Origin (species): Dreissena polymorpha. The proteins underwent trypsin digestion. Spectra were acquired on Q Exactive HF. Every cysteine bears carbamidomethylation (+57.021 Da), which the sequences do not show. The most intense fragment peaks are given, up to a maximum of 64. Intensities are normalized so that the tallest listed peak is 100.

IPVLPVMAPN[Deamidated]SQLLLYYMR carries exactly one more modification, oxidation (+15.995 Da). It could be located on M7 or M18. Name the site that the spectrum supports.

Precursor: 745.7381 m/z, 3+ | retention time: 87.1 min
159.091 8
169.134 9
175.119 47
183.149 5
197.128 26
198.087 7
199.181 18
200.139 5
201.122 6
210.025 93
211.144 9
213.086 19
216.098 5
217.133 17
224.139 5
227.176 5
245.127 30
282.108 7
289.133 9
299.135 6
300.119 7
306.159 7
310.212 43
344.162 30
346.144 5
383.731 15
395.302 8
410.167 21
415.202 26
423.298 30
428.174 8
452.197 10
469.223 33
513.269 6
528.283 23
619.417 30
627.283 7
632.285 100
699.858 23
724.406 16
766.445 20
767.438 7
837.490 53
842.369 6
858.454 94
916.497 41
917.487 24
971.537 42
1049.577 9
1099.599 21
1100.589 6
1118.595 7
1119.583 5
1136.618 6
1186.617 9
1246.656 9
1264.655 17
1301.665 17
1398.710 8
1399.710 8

The modification resides on M7; written in full, IPVLPVM[Oxidation]APN[Deamidated]SQLLLYYMR. A fit to y4 at 632.285, b8 at 837.490 and y6 at 858.454 is obtained with M7 and not with M18.

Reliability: 0.95
Fragment matches: 169.134: int(PV-CO), 175.119: y1, 183.149: a2, 197.128: int(PV), 198.087: int(SQ-H2O), 199.181: int(LL-CO), 211.144: b2, 213.086: int(PN[Deamidated]), 216.098: int(SQ), 227.176: int(LL), 282.108: int(PN[Deamidated]S-H2O), 289.133: y2-NH3, 300.119: int(PN[Deamidated]S), 306.159: y2, 310.212: b3, 344.162: int(PVM[Oxidation]), 395.302: a4, 415.202: int(PVM[Oxidation]A), 423.298: b4, 428.174: int(PN[Deamidated]SQ), 452.197: y3-NH3, 469.223: y3, 619.417: b6, 627.283: int(PVM[Oxidation]APN[Deamidated]), 632.285: y4, 699.858: y11^2, 724.406: p-CH4SO^3, 766.445: b7, 837.490: b8, 858.454: y6, 971.537: y7, 1049.577: b10, 1099.599: y8, 1118.595: b11-H2O, 1119.583: b11-NH3, 1186.617: y9, 1246.656: b12-H2O, 1264.655: b12, 1301.665: y10, 1398.710: y11, 1399.710: y11 M+1